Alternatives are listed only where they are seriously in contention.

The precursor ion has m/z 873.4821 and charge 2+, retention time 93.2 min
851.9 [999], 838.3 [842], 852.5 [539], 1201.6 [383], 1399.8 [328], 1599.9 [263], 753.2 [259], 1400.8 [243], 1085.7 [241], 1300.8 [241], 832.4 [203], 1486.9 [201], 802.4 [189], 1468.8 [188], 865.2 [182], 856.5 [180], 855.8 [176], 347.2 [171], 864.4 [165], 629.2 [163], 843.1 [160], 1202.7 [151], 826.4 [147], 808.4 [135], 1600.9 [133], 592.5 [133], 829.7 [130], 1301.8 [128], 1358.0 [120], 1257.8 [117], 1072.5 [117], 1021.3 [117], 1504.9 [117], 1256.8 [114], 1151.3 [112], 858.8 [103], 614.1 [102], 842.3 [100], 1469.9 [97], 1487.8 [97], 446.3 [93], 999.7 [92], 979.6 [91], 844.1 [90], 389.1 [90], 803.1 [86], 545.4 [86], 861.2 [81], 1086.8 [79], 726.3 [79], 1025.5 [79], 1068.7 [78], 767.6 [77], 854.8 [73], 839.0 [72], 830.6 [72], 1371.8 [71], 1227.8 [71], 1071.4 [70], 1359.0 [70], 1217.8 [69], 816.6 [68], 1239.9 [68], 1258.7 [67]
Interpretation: [Carbamyl]-VVFTGNPRASEVVSIK
Confidence: 0.90
Calculated mass: 1744.9472 Da
Error: +1.4 ppm
Matched intensity: 40%
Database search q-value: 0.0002
Taxon: Bacillus subtilis
Precursor neutral mass: 1744.950 Da
Peak labels: [(347.2, "y3"), (446.3, "y4"), (545.4, "y5"), (753.2, "y14²⁺"), (832.4, "y8"), (864.4, "p-H2O²⁺"), (1068.7, "y10-NH3"), (1072.5, "b10"), (1085.7, "y10"), (1086.8, "y10+i"), (1201.6, "b11"), (1202.7, "b11+i"), (1239.9, "y12-NH3"), (1256.8, "y12"), (1300.8, "b12"), (1301.8, "b12+i"), (1371.8, "a13"), (1399.8, "b13"), (1400.8, "b13+i"), (1468.8, "b14-H2O"), (1469.9, "b14-H2O+i"), (1486.9, "b14"), (1504.9, "y14"), (1599.9, "b15"), (1600.9, "b15+i")]

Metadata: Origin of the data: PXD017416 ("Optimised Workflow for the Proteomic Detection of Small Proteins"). Organism: Bacillus subtilis subsp. subtilis str. 168. Proteins were digested with trypsin. Acquired with CID fragmentation. MS2 resolution: low (0.5 m/z tolerance).